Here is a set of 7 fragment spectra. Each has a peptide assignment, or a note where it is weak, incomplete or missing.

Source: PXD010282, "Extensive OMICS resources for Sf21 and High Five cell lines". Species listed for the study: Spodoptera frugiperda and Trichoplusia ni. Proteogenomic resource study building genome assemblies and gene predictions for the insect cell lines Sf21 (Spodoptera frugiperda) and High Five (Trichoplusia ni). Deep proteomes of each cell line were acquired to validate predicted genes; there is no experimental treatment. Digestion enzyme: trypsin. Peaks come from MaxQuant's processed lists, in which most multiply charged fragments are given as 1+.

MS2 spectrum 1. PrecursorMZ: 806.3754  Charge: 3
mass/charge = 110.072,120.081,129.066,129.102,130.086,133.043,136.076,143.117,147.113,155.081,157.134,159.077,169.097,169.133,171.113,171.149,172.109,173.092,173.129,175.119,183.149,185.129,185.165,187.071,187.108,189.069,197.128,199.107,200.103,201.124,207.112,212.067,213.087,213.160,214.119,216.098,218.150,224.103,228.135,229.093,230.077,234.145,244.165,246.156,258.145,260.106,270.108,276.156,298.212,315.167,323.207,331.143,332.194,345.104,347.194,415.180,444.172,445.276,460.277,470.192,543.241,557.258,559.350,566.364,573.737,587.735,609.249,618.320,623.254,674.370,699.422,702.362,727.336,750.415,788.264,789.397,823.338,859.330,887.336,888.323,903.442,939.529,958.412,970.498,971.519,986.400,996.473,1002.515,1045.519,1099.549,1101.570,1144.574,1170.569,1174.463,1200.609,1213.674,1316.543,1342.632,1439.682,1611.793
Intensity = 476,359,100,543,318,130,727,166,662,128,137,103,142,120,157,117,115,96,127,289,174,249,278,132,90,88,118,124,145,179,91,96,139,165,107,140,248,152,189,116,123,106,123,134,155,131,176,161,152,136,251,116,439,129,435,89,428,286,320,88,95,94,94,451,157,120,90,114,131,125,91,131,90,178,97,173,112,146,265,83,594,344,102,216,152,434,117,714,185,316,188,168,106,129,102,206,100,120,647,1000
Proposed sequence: YMN[Ammonia-loss]GHSDVVMGAAVVNDDVIAEK [more likely than not]
Neutral mass: 2416.104 Da
Interpreted peaks: {"Imm-H": 110.07, "y_1-18": 129.10, "y_1-17": 130.09, "Imm-Y": 136.08, "y_1": 147.11, "int GAA": 200.10, "y_2-18": 258.15, "int MGA": 260.11, "y_2": 276.16, "int MGAA": 331.14, "int NDD": 345.10, "y_3": 347.19, "b_8^2": 444.17, "y_4": 460.28, "y_5": 559.35, "b_11^2": 587.74, "b_12^2": 623.25, "y_6": 674.37, "b_7": 788.26, "y_7": 789.40, "b_8": 887.34, "y_8": 903.44, "a_9": 958.41, "b_9": 986.40, "y_9": 1002.52, "y_10": 1101.57, "b_11": 1174.46, "b_13": 1316.54}

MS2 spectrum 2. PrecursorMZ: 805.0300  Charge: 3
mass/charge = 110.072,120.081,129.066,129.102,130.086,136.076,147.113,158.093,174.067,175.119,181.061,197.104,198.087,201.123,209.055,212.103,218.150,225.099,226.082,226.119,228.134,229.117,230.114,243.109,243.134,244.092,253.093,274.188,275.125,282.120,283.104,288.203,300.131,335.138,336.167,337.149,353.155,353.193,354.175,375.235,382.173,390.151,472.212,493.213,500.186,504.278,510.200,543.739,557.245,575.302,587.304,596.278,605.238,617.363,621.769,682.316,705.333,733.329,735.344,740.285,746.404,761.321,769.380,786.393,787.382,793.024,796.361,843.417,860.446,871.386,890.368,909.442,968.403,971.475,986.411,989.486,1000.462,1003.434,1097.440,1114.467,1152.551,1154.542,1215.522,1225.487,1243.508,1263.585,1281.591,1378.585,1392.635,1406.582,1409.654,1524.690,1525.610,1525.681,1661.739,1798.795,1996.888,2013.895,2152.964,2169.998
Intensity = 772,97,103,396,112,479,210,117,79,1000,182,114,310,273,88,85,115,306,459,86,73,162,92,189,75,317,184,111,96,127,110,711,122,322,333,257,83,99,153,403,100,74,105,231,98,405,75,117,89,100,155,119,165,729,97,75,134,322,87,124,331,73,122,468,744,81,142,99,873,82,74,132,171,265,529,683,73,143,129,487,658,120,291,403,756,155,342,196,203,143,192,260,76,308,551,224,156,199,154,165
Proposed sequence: QNGVTNHHDQEYENELETVR with an M+1 precursor [almost certain]
Intensity explained: 64% | Neutral mass: 2412.068 Da (M+1 peak)
Interpreted peaks: {"Imm-H": 110.07, "Imm-Y": 136.08, "y_1-17": 158.09, "y_1": 175.12, "int VT": 201.12, "b_2-18": 225.10, "b_2-17": 226.08, "b_2": 243.11, "int EL": 243.13, "int DQ": 244.09, "int HD": 253.09, "y_2": 274.19, "int HH": 275.13, "b_3-18": 282.12, "b_3-17": 283.10, "b_3": 300.13, "int TNH": 353.16, "y_3": 375.24, "b_4-17": 382.17, "int HHD": 390.15, "b_9-18^2": 493.21, "y_4": 504.28, "b_10-18^2": 557.25, "b_6-18": 596.28, "y_5": 617.36, "b_11-18^2": 621.77, "y_11^2": 705.33, "b_7-18": 733.33, "y_6": 746.40, "y_7-17": 843.42, "y_7": 860.45, "b_8-17": 871.39, "y_8-18": 971.48, "b_9-17": 986.41, "y_8": 989.49, "b_9": 1003.43, "b_10-17": 1114.47, "y_9": 1152.55, "b_11-17": 1243.51, "y_10-18": 1263.59, "y_10": 1281.59, "y_11-17": 1392.64, "b_12-17": 1406.58, "y_11": 1409.65, "y_12": 1524.69, "y_12 iso1": 1525.68, "y_13": 1661.74, "y_14": 1798.80, "y_16": 2013.90, "y_18-17": 2152.96, "y_18": 2170.00}

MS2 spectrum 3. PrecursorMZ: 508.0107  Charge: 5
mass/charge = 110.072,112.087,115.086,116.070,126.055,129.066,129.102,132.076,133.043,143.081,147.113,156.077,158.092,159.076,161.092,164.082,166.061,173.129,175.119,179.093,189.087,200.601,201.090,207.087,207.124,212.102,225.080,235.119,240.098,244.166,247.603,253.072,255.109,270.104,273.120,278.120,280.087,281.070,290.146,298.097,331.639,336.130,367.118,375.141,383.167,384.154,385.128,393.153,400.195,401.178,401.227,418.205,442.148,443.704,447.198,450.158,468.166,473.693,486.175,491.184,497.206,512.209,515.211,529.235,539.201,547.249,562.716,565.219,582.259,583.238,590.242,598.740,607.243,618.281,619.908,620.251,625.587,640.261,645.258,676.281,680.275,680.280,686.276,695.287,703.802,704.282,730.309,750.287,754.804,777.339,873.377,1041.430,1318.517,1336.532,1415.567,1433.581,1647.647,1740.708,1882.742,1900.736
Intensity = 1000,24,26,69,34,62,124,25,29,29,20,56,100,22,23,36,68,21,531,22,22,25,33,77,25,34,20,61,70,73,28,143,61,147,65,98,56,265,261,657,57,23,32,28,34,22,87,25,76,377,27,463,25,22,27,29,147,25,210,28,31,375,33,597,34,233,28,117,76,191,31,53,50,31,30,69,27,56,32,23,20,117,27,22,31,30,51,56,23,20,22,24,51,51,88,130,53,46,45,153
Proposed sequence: C[Carbamidomethyl]HSTPPPHDADSSHHN[Ammonia-loss]GTAEQDR [more likely than not]
Neutral mass: 2535.017 Da
Interpreted peaks: {"Imm-H": 110.07, "Imm-R-17": 112.09, "a_1": 133.04, "y_1-17": 158.09, "int GT": 159.08, "int ST-28": 161.09, "y_1": 175.12, "int ST": 189.09, "y_3-18^2": 200.60, "y_3-17^2": 201.09, "int PH-28": 207.12, "int PH": 235.12, "a_2": 270.10, "y_2-17": 273.12, "b_2-18": 280.09, "y_2": 290.15, "b_2": 298.10, "b_6-18^2": 331.64, "b_3-18": 367.12, "y_10^3": 383.17, "b_3": 385.13, "int HN[Ammonia-loss]GT": 393.15, "y_3-18": 400.20, "y_3-17": 401.18, "y_3": 418.21, "int PPHD": 447.20, "b_4-18": 468.17, "b_4": 486.18, "y_9-17^2": 497.21, "b_9^2": 515.21, "y_4-18": 529.24, "y_4": 547.25, "b_5-18": 565.22, "b_5": 583.24, "y_5": 618.28, "b_18^3": 640.26, "b_6": 680.28, "b_13-18^2": 686.28, "b_13^2": 695.29, "b_14-18^2": 754.80, "b_7": 777.34, "y_8": 873.38, "b_18-18": 1900.74}

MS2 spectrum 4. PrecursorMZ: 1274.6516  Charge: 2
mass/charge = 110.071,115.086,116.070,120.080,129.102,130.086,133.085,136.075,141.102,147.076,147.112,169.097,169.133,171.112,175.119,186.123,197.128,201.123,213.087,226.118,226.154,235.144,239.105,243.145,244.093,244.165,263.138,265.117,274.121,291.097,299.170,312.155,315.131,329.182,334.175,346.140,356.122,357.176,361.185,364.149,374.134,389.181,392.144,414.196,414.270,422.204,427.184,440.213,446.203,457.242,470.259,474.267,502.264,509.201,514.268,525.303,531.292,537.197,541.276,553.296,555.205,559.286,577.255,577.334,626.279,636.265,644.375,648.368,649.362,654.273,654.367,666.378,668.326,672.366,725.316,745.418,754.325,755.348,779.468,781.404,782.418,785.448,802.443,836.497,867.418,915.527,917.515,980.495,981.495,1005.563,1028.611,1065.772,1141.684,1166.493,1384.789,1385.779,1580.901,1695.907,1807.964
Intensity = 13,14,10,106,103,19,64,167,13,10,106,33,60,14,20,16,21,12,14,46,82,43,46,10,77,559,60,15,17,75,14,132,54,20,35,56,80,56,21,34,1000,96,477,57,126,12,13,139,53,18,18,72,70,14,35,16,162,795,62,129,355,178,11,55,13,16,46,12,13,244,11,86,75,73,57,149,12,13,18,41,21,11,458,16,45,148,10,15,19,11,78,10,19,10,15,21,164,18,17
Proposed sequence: [Formyl]-DFTYVAQDPVDQLLLGPAYGIPK [highly likely]
Intensity explained: 81% | Neutral mass: 2547.289 Da
Interpreted peaks: {"Imm-F": 120.08, "y_1-18": 129.10, "y_1-17": 130.09, "Imm-Y": 136.08, "int PA-28": 141.10, "y_1": 147.11, "int PA": 169.10, "int PV-28": 169.13, "int VA": 171.11, "int PV": 197.13, "int DP": 213.09, "int GPA": 226.12, "y_2-18": 226.15, "int YV-28": 235.14, "int QD": 244.09, "y_2": 244.17, "int YV": 263.14, "int TY": 265.12, "b_2": 291.10, "int VAQ": 299.17, "int DPV": 312.16, "int AQD": 315.13, "int YVA": 334.18, "int DQL": 357.18, "a_3": 364.15, "b_3-18": 374.13, "int GPAY": 389.18, "b_3": 392.14, "int VAQD": 414.20, "y_4": 414.27, "int DPVD": 427.18, "int QDPV": 440.21, "int DQLL": 470.26, "int PAYGI": 502.26, "b_4-18": 537.20, "int PVDQL": 553.30, "b_4": 555.21, "y_5": 577.33, "a_5": 626.28, "b_5-18": 636.27, "y_6": 648.37, "b_5": 654.27, "int PVDQLL": 666.38, "b_6": 725.32, "y_7": 745.42, "y_8": 802.44, "y_9": 915.53, "y_10": 1028.61, "y_11": 1141.68, "y_13": 1384.79, "y_15": 1580.90, "y_16": 1695.91}

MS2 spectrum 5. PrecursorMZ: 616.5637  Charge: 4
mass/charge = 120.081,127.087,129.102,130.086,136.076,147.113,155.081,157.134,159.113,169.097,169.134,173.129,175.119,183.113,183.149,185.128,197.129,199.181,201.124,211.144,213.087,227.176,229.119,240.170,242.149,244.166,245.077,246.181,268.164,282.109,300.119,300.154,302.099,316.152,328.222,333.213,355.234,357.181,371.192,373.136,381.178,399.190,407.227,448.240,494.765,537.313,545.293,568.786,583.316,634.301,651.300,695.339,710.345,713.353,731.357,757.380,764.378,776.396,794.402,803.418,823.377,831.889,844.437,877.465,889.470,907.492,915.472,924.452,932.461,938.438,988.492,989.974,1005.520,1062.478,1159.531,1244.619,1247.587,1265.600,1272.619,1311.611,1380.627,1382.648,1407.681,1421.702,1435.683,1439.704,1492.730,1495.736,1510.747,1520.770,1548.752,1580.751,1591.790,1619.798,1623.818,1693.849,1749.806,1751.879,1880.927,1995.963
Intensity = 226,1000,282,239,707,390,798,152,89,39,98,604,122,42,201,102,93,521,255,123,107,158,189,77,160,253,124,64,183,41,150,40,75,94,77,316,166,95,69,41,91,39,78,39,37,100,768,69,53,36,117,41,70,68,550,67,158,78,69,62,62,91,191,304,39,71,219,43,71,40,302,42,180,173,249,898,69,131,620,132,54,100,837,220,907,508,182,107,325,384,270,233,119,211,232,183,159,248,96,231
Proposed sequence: no confident match
Neutral mass: 2462.226 Da

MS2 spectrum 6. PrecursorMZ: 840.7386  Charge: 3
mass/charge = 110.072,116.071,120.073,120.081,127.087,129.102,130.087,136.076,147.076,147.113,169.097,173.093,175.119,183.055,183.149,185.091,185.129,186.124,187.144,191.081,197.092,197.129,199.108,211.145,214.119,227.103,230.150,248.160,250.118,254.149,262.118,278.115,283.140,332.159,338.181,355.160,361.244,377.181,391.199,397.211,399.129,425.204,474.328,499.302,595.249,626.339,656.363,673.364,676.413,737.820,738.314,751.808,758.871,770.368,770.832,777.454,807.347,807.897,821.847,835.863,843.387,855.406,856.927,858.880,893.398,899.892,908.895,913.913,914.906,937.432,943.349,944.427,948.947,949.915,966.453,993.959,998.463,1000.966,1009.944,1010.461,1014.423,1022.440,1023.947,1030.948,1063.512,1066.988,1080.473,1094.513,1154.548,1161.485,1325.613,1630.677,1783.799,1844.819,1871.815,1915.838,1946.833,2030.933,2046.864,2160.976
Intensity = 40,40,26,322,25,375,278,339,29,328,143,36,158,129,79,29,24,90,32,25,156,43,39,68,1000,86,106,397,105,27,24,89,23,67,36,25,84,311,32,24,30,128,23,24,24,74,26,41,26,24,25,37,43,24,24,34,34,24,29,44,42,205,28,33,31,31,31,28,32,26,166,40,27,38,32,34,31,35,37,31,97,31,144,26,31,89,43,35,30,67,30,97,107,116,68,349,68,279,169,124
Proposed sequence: VNYLGEDNVFSPEQITAMLLTK with a calcium ion in place of two protons (+37.947 Da) (unlocalised) [highly likely]
Neutral mass: 2519.194 Da
Interpreted peaks: {"y_2-17^2": 116.07, "Imm-F": 120.08, "y_1-18": 129.10, "y_1-17": 130.09, "Imm-Y": 136.08, "y_1": 147.11, "int TA": 173.09, "int SP": 185.09, "a_2": 186.12, "b_2-17": 197.09, "int PE-28": 199.11, "b_2": 214.12, "int PE": 227.10, "y_2-18": 230.15, "y_2": 248.16, "int NY-28": 250.12, "int NY": 278.12, "int FSP": 332.16, "int PEQ": 355.16, "y_3": 361.24, "b_3": 377.18, "int NYL": 391.20, "y_4": 474.33, "y_7": 777.45, "b_8": 943.35, "y_19-18^2": 1063.51, "b_14": 1630.68, "b_17": 1915.84, "y_18": 2030.93, "b_18": 2046.86}

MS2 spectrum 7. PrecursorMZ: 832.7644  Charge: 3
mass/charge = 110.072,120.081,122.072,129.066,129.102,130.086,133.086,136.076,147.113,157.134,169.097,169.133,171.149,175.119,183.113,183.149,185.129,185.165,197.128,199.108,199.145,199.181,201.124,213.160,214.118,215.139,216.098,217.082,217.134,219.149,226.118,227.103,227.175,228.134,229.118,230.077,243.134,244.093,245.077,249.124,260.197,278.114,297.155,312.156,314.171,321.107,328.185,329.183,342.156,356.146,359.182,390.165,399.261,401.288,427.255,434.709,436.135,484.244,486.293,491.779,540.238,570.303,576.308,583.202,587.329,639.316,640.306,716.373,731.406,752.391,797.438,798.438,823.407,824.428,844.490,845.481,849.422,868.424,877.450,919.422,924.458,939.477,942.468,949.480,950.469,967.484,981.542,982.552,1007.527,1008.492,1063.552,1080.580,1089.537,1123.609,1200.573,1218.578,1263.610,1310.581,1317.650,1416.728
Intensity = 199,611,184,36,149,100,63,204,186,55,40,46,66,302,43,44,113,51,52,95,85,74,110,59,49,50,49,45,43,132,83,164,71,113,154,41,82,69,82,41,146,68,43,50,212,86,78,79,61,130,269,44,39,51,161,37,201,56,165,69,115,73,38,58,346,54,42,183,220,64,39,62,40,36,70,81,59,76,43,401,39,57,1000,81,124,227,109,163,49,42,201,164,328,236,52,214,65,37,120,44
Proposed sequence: LNTPQAQDVIVVEFPEEPLW[Oxidation]R [more likely than not]; LNTPQAQDVIVVEFPEEP[Oxidation]LWR [less likely]
Too few site-determining ions to place the modification firmly.
Neutral mass: 2495.271 Da
Interpreted peaks under the best match: {"Imm-F": 120.08, "y_1": 175.12, "b_2": 228.13, "int PQA": 297.16, "b_3-17": 312.16, "int DVI": 328.19, "b_3": 329.18, "int PEE": 356.15, "y_2-18": 359.18, "int DVIV": 427.26, "int PQAQD": 540.24, "y_4-17": 570.30, "y_4": 587.33, "y_5": 716.37, "b_8": 868.42, "y_7-18": 924.46, "y_7": 942.47, "b_9-18": 949.48, "b_9": 967.48, "b_10-17": 1063.55, "y_8": 1089.54, "y_9-18": 1200.57, "y_9": 1218.58, "y_10": 1317.65, "y_11": 1416.73}